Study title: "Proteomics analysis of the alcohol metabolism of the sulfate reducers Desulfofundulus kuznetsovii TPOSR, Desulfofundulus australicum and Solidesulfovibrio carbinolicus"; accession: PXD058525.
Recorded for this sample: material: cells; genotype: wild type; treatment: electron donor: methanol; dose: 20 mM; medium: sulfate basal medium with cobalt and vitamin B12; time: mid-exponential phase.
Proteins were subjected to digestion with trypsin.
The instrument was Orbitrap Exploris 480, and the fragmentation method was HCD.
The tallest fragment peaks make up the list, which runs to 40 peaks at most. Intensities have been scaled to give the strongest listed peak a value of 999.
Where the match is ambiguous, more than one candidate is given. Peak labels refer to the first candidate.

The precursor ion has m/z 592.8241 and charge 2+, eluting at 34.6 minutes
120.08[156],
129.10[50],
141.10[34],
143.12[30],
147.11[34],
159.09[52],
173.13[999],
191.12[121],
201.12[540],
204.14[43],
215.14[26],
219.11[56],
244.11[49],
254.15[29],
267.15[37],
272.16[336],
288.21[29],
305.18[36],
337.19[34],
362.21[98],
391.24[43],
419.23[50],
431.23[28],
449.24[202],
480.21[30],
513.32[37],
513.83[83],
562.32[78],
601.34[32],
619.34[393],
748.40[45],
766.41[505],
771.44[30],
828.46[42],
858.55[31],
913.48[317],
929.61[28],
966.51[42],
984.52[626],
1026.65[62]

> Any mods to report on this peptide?
None.

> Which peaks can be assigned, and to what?
120.08 F immonium
129.10 y1-H2O+
147.11 y1+
173.13 a2+
191.12 int AF-CO
201.12 b2+
204.14 y2+
219.11 int AF
254.15 b3-H2O+
272.16 b3+
305.18 y3+
362.21 y4+
391.24 a4+
419.23 b4+
431.23 y5-H2O+
449.24 y5+
562.32 y6+
601.34 y7-H2O+
619.34 y7+
748.40 y8-H2O+
766.41 y8+
913.48 y9+
966.51 y10-H2O+
984.52 y10+

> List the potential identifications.
SIAFFGLSGTGK
Reliability: 0.99

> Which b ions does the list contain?
b2, b3 and b4.